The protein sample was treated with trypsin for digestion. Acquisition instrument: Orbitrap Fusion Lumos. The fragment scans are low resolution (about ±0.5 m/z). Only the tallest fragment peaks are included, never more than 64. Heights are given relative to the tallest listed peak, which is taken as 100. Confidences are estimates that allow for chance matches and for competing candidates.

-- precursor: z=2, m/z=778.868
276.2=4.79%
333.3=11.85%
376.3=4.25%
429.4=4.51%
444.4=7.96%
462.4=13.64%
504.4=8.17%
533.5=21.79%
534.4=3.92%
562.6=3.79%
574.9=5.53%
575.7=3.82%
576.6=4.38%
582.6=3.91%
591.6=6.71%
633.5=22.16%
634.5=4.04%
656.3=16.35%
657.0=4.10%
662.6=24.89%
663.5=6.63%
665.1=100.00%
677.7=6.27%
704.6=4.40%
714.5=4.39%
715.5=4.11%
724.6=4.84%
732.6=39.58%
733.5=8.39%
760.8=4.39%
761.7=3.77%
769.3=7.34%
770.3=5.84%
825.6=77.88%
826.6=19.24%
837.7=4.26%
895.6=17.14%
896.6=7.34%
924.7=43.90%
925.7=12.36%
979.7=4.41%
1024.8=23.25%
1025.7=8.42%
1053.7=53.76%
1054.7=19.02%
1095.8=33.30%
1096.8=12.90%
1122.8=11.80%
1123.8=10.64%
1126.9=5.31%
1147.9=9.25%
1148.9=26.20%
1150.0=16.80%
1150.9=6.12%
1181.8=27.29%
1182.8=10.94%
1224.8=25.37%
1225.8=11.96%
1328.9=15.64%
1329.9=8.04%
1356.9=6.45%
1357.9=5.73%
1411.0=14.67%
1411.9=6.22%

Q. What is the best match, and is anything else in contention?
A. DIFQEVYEAEWK (near certain, 99%)

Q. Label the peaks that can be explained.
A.
333.3 → y2
462.4 → y3
533.5 → y4
662.6 → y5
825.6 → y6
924.7 → y7
1053.7 → y8
1181.8 → y9
591.6 → y9^2+
1328.9 → y10
665.1 → y10^2+
376.3 → b3
504.4 → b4
633.5 → b5
732.6 → b6
895.6 → b7
1024.8 → b8
1095.8 → b9
1224.8 → b10
1411.0 → b11
444.4 → y3-18
582.6 → y9-18^2+
714.5 → b6-18
704.6 → a6
534.4 → y4 iso1
634.5 → b5 iso1
663.5 → y5 iso1
733.5 → b6 iso1
826.6 → y6 iso1
896.6 → b7 iso1
925.7 → y7 iso1
1025.7 → b8 iso1
1054.7 → y8 iso1
1096.8 → b9 iso1
1182.8 → y9 iso1
1225.8 → b10 iso1
1329.9 → y10 iso1
1411.9 → b11 iso1